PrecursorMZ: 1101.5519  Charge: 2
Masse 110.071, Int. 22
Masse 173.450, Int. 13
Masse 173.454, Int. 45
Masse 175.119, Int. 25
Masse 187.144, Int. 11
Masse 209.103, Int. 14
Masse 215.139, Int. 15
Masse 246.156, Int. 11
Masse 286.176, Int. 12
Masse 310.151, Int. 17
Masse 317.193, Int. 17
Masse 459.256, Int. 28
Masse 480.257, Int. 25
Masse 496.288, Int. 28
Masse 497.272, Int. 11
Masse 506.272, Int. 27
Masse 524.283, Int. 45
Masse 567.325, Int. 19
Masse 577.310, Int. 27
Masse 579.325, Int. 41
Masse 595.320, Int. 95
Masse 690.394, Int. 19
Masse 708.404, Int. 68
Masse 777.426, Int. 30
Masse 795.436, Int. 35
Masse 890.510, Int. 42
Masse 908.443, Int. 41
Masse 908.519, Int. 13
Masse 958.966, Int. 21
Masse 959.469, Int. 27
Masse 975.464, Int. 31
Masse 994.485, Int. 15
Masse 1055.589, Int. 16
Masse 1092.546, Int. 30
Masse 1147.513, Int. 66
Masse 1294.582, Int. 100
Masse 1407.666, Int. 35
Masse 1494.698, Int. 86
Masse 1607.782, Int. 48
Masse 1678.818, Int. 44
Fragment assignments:
175.119 → y1 +R
246.156 → y2 +A
317.193 → y3 +A
480.257 → y4 +Y
579.325 → y5 +V
975.464 → y8 +H(ox)QD
1147.513 → y10 +GD
1294.582 → y11 +F
1407.666 → y12 +I
1494.698 → y13 +S
1607.782 → y14 +L
1678.818 → y15 +A
908.443 → y16++ +H
958.966 → y17++ +T
994.485 → y18++ +A
215.139 → b2 +TL
286.176 → b3 +A
524.283 → b5 +TH
595.320 → b6 +A
708.404 → b7 +L
795.436 → b8 +S
908.519 → b9 +I
1055.589 → b10 +F
506.272 → b5-H2O
577.310 → b6-H2O
690.394 → b7-H2O
777.426 → b8-H2O
890.510 → b9-H2O
187.144 → a2
496.288 → a5
567.325 → a6
1092.546 → precursor-H2O++
209.103 → internal HA
310.151 → internal ATH
110.071 → imm. H
959.469 → y17++ isotope
Peptide matches:
1) TLATHALSIFGDH(ox)QDVYAAR [0.70]
Neutral mass: 2201.089 Da

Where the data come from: Organisms in this study: Sulfurospirillum multivorans and Sulfurospirillum cavolei NBRC 109482. The sample: material: cells; extract: crude extract, short SDS gel cleanup. Peptides were generated by digestion with trypsin. Fragmentation: HCD; instrument: Orbitrap Fusion.